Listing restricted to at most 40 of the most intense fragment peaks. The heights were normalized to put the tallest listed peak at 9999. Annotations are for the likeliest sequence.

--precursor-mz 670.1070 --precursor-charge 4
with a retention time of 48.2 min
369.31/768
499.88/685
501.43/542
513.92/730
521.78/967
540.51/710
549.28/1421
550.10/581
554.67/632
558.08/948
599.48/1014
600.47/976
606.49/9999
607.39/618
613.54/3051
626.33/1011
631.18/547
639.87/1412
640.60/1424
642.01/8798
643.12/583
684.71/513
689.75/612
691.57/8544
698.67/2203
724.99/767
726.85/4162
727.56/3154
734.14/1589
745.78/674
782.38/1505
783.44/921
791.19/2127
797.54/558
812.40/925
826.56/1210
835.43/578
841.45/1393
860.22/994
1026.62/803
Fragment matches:
369.31	y3
558.08	y9 2+
606.49	y10 2+
642.01	y11 2+
691.57	y12 2+
726.85	y13 2+
791.19	y14 2+
745.78	y20 3+
812.40	y22 3+
841.45	y23 3+
860.22	y24 3+
1026.62	b10
513.92	b10 2+
549.28	b11 2+
613.54	b12 2+
698.67	b14 2+
734.14	b15 2+
639.87	b13-H2O 2+
724.99	b15-H2O 2+
Best candidate: VGSSLRPSLEAQAVAPSAEWSK[Carbamidomethyl]PPR
Estimated probability: 0.60
Alternative assignments: VGSSLRPSLEAQAVAPSAE[Carbamidomethyl]WSKPPR, probability 0.25
The doubt is over which residue is modified.
Protein: Protein bassoon (Bsn, O88737); Protein positions: 740-764; Species: Mus musculus; Observed mass: 2676.399 Da

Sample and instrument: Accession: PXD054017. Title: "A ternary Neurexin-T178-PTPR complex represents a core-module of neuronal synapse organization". The study covers Mus musculus and Rattus norvegicus. The sample: material: brain membrane fraction; treatment: affinity purification with anti-RTN4R; method: Orbitrap Elite, CID top10. Protease: trypsin. The fragment scans are low resolution (about ±0.5 m/z).